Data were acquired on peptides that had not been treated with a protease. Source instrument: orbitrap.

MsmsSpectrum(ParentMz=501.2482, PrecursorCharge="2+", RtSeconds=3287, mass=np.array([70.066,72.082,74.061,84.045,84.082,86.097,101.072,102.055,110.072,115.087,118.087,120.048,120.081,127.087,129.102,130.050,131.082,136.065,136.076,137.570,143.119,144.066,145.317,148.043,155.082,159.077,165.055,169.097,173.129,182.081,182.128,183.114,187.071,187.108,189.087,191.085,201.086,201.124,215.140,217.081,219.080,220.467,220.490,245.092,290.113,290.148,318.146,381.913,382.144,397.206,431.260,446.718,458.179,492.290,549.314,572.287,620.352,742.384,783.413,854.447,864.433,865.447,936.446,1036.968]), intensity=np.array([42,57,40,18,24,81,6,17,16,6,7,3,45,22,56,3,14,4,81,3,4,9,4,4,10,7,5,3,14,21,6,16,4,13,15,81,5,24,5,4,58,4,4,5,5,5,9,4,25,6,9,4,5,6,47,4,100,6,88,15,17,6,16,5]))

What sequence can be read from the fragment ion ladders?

The precursor appears at m/z 501.2482 with charge 2+; its neutral mass is 1000.482 Da.

Start at 19.018 (water plus a proton) and follow the y series from the C-terminus:
y1 118.087: +99.069 = V
y ion 492.290: +374.203 = an unresolved gap
y ion 549.314: +57.024 = G
y ion 620.352: +71.038 = A
y ion 783.413: +163.061 = Y
y ion 854.447: +71.034 = A
From the final y ion to the whole peptide (MH+): 147.04 = M(+15.99)

Stepping through the b ions from the N-terminus, beginning from a proton (1.007):
b2 219.080: +218.073 = maybe A + M(+15.99), or M + S; order not shown
b3 382.144: +163.064 = Y

Reading, N- to C-terminus: M[Oxidation]AYAG[gap 374.203]V (unresolved stretches are given as masses).

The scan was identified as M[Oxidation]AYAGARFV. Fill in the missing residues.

The gap of 374.203 is ARF, calculated 374.207.
Peptide mass: 1000.480 Da (calculated).

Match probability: 99%
Interpreted peaks: imm(V) (72.082) | y1 (118.087) | a1 (120.048) | imm(F) (120.081) | imm(Y) (136.076) | b2-CH4SO (155.082) | a2 (191.085) | b2 (219.080) | b3-CH4SO (318.146) | b3 (382.144) | y4 (492.290) | y5 (549.314) | y6 (620.352) | y7 (783.413) | y8 (854.447)